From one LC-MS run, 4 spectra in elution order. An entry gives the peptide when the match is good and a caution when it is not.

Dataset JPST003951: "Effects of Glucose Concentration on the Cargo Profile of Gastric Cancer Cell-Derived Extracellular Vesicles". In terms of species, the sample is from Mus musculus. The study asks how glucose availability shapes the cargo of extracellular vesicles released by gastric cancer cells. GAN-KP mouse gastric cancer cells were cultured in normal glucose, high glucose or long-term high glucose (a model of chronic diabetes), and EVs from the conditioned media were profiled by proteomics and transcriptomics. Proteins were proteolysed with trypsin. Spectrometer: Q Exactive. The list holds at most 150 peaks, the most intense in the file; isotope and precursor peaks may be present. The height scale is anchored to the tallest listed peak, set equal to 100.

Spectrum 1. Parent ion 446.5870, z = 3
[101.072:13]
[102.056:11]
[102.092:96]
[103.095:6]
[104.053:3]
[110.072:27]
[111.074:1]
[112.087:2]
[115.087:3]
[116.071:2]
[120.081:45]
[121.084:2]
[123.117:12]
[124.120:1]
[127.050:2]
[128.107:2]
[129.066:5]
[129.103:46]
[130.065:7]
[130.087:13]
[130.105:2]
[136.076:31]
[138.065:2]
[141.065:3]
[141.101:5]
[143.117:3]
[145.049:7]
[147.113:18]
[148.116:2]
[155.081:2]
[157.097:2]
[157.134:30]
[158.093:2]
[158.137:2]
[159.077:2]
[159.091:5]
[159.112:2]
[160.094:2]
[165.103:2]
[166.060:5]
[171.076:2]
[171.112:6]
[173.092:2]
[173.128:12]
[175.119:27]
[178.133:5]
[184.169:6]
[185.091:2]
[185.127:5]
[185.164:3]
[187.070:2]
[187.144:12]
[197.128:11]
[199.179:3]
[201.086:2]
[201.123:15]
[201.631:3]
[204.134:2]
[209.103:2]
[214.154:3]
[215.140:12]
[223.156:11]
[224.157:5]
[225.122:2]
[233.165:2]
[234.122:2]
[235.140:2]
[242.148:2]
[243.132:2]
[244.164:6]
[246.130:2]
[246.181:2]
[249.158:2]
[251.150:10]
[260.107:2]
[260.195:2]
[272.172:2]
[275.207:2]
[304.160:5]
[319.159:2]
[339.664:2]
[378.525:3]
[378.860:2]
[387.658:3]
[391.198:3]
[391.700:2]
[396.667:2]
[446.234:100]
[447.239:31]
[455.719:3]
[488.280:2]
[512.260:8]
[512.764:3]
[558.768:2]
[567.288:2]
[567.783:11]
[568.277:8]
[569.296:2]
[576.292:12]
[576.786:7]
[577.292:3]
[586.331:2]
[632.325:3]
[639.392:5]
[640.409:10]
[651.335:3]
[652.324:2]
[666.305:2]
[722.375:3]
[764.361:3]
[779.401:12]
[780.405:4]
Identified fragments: no ion series assigned
Putative IDs: not identified
Neutral mass: 1336.739 Da

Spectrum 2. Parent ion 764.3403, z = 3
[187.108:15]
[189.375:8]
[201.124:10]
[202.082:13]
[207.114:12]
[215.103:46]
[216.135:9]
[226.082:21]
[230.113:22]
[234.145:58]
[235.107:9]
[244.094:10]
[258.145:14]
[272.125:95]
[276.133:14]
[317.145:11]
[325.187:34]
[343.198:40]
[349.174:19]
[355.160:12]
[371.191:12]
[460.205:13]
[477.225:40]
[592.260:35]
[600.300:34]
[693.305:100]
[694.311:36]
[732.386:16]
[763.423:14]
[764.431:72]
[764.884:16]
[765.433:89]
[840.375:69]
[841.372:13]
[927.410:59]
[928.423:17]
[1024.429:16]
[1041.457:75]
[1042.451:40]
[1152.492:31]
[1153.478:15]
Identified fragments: no ion series assigned
Putative IDs: none found
Neutral mass: 2289.999 Da

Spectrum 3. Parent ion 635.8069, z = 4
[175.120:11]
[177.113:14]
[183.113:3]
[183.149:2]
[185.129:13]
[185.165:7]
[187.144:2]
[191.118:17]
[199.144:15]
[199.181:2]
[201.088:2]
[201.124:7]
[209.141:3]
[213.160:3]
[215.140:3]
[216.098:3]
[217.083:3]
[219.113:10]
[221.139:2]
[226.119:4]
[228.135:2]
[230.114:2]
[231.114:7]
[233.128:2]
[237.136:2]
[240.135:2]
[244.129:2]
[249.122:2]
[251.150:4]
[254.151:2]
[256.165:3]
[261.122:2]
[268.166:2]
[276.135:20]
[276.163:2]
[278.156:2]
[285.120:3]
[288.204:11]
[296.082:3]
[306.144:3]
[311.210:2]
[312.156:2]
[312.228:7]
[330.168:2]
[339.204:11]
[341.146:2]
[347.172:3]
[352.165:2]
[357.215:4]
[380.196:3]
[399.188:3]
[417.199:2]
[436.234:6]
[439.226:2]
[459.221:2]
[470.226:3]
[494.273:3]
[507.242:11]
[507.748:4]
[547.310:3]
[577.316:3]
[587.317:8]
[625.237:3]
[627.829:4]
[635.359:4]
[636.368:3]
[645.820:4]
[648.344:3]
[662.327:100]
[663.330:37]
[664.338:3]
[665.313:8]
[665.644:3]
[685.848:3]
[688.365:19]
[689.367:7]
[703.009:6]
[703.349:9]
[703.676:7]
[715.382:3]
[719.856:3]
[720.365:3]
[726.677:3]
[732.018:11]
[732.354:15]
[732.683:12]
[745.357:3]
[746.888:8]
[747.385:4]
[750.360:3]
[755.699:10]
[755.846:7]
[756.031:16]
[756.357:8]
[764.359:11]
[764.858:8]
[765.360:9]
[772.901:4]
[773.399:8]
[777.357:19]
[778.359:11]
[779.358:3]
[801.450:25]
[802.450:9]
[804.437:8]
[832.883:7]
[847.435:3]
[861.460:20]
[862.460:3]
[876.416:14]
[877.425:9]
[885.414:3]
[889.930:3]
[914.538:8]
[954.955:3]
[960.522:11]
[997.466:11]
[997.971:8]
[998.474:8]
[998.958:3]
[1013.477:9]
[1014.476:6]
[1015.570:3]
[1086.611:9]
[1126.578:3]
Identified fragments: no ion series assigned
Putative IDs: unidentified
Neutral mass: 2539.198 Da

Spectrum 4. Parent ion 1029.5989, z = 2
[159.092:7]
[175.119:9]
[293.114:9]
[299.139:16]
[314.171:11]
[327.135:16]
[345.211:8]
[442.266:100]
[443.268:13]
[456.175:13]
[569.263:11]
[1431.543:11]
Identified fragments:
mz,ion
345.21,y3 +PTK
442.27,y4 +P
327.14,b2 +YY
456.18,b3 +E
569.26,b4 +L
299.14,a2
293.11,internal YE
159.09,imm. W
443.27,y4 isotope
Putative IDs:
1. YYELLIVNPIWLVPPTK (highly likely)
Error: +11.2 ppm
Matched intensity: 86%
Cleavages seen: 5 of 16
Neutral mass: 2057.183 Da